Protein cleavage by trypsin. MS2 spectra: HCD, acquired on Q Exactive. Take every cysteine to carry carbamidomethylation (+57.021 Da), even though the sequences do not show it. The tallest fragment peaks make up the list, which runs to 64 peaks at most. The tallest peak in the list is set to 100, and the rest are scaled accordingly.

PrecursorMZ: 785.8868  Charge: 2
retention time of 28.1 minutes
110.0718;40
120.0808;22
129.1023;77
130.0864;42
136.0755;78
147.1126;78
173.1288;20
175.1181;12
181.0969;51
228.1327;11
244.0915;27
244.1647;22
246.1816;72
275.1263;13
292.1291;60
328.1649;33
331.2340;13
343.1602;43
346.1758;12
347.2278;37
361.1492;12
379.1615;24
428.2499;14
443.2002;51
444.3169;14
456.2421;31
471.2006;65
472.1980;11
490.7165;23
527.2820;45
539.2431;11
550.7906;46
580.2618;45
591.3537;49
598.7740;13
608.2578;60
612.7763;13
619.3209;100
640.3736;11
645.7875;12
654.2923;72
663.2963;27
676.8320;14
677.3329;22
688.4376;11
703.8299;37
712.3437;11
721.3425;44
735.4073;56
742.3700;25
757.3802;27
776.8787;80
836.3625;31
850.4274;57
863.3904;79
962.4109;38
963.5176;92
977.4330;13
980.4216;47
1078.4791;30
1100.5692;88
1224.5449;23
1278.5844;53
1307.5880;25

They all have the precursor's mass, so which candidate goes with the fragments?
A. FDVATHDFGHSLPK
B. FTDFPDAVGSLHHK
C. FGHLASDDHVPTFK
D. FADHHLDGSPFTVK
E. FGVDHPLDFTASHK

It's D: FADHHLDGSPFTVK. Matched fragment ions of the b and y series: 3 for A, 3 for B, 5 for C, 22 for D and 2 for E.

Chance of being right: 0.99
Explained peaks:
y11²⁺	619.3209
y9	963.5176
y10	1100.5692
prec-H2O²⁺	776.8787
y1	147.1126
y1-H2O	129.1023
y2	246.1816
b12-H2O²⁺	654.2923
b4	471.2006
b5	608.2578
y8	850.4274
y7	735.4073
y5	591.3537
b9	980.4216
y10²⁺	550.7906
a5	580.2618
b6	721.3425
y1-NH3	130.0864
imm(H)	110.0718
b9-H2O	962.4109
b13-H2O²⁺	703.8299
y3	347.2278
int PFT-H2O	328.1649
b7	836.3625
b12²⁺	663.2963
b12-H2O	1307.5880
b11	1224.5449
b9²⁺	490.7165
y12²⁺ M+1	677.3329
imm(F)	120.0808
y12²⁺	676.8320
int HH	275.1263
b11²⁺	612.7763
int PFT	346.1758
y13²⁺	712.3437
b10²⁺	539.2431
Probably co-isolated: YQSLTNPSCLDSGK, charge 2, m/z 785.36; its peaks: b2 292.1291, b3 379.1615, y8 863.3904, y9 977.4330, y10 1078.4791